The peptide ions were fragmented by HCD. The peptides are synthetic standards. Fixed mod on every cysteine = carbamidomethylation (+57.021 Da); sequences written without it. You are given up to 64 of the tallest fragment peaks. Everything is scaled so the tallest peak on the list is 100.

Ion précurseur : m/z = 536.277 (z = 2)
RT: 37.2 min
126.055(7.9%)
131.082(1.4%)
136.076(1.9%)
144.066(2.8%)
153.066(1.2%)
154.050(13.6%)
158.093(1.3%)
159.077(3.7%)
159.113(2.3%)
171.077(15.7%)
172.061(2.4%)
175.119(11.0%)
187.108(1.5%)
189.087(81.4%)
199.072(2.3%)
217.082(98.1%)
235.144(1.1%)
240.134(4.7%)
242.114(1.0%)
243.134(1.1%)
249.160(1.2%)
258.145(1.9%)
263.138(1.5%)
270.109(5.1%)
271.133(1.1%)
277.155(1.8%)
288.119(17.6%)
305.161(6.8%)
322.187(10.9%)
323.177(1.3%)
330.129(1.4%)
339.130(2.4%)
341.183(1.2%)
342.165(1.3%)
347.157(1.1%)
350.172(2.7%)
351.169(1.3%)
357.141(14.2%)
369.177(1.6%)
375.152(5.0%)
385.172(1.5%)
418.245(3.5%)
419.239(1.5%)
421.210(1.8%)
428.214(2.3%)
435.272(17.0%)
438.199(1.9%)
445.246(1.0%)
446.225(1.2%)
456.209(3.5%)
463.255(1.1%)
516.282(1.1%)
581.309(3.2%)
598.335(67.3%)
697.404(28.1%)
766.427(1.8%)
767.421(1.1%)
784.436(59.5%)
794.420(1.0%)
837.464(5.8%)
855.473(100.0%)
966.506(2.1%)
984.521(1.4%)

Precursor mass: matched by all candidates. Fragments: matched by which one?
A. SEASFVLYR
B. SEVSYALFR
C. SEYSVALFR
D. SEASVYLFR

Answer: D
The b and y ion matches total 8 for A, 6 for B, 6 for C and 11 for D.

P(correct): 99%
Interpreted peaks: y(7) 855.473, b(2) 217.082, a(2) 189.087, y(4) 598.335, y(6) 784.436, y(5) 697.404, b(3) 288.119, y(3) 435.272, b(4)-H2O 357.141, y(1) 175.119, y(2) 322.187, y(2)-NH3 305.161, y(7)-H2O 837.464, b(3)-H2O 270.109, b(4) 375.152, int(ASV-H2O) 240.134, int(AS) 159.077, b(5)-H2O 456.209, y(3)-NH3 418.245, y(4)-NH3 581.309, int(SVY) 350.172, b(2)-H2O 199.072, int(SV-CO) 159.113, y(8)-H2O 966.506, imm(Y) 136.076, int(ASV) 258.145, int(ASVY) 421.210, int(YL) 277.155, y(6)-H2O 766.427, y(7)-H2O^2+ 419.239, int(SV) 187.108, int(VY) 263.138, int(AS-CO) 131.082, y(8) 984.521, y(1)-NH3 158.093, int(YL-CO) 249.160, int(SVYL) 463.255, int(VY-CO) 235.144, a(4) 347.157